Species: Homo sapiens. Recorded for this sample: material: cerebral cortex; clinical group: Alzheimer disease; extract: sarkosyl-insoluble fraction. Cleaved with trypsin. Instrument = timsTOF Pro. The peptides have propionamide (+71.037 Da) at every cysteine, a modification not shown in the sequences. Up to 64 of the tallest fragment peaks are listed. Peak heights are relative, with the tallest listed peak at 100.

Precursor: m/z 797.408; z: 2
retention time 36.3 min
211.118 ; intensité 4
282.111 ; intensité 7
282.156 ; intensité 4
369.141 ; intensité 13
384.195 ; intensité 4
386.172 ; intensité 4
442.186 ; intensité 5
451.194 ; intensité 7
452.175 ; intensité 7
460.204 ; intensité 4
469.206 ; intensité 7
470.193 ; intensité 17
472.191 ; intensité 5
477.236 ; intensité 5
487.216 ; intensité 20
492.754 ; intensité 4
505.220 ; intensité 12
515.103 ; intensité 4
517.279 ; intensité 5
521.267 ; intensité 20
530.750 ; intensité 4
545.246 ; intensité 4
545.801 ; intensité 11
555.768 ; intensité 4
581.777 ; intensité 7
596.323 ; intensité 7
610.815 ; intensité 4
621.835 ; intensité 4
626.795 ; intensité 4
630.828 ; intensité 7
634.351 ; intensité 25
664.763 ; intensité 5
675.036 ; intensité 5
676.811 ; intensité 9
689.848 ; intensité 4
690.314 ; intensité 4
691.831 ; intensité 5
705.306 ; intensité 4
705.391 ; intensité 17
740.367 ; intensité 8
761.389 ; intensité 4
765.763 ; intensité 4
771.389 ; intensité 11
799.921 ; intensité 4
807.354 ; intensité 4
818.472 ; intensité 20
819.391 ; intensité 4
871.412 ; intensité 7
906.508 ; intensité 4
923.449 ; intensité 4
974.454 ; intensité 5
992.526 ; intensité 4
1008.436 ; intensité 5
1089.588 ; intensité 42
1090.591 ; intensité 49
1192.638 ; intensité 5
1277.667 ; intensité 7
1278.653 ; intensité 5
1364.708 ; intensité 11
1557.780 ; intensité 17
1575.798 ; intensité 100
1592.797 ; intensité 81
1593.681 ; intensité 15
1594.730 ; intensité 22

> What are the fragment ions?
521.267 -> y5 | 634.351 -> y6 | 705.391 -> y7 | 818.472 -> y8 | 1089.588 -> y11 | 1277.667 -> y13 | 1364.708 -> y14 | 505.220 -> b5 | 630.828 -> y13-NH3++ | 487.216 -> b5-H2O | 871.412 -> b9-H2O | 1090.591 -> y11 iso1

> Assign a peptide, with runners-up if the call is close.
1. QTSSTPSSLALTSASR: confident

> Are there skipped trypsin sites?
None.

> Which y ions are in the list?
y5, y6, y7, y8, y11, y13 and y14.